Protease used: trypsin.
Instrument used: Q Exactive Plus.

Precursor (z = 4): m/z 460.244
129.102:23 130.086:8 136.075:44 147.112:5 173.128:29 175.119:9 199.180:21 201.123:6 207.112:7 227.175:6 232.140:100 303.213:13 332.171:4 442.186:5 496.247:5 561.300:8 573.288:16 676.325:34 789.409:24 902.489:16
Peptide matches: {"SDKELYSILLDEEKR": "99%"}
Elemental formula: C80H132N20O29; Calculated mass: 1836.9469 Da; Source protein: glycine hydroxymethyltransferase (PBANKA_1450200, A0A509B1C2); Measured neutral mass: 1836.947 Da
Peak annotations: 175.12 (y1), 303.21 (y2), 561.30 (y4), 676.33 (y5), 789.41 (y6), 902.49 (y7), 573.29 (b5), 173.13 (internal SI-CO), 199.18 (internal IL-CO), 201.12 (internal SI), 227.18 (internal IL), 136.08 (imm(Y))